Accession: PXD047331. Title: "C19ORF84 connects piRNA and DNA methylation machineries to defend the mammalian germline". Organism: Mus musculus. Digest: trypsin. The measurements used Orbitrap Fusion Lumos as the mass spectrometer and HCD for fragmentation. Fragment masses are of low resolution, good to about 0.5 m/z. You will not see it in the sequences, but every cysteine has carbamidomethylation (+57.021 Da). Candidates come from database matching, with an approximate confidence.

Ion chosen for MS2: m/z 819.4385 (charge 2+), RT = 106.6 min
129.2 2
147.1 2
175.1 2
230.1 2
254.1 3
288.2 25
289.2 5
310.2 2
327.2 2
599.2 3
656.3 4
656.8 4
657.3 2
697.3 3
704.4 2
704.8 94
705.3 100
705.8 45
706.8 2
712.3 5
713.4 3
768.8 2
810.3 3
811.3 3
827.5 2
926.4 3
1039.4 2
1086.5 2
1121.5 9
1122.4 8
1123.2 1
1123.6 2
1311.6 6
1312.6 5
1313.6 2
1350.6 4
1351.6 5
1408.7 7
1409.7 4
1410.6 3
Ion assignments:
m/z 175.1: y1 +R
m/z 288.2: y2 +L
m/z 599.2: y5 +PVD
m/z 1086.5: y9
m/z 1311.6: y11 +PQ
m/z 656.8: y11(2+)
m/z 1408.7: y12 +P
m/z 705.3: y12(2+)
m/z 230.1: b2 +TK
m/z 327.2: b3 +P
m/z 811.3: b7
m/z 926.4: b8 +D
m/z 1039.4: b9 +I
m/z 1350.6: b12 +PVD
m/z 310.2: b3-NH3
m/z 1312.6: y11 isotope
m/z 1409.7: y12 isotope
Suggested sequence: TKPPQCVDIPVDLR (confidence 0.99)
PTMs: only the fixed ones | Molecular formula: C71H120N20O22S | Calculated monoisotopic mass: 1636.8607 Da | Bonds covered: 8 of 13 | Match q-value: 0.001 | Protein match: Secreted frizzled-related protein 1 (Sfrp1, Q8C4U3) | Protein positions: 53-66 | Specificity: one end was not made by the enzyme | Order taken from the database: T1-K2, P4-Q5, C6-V7, P10-D12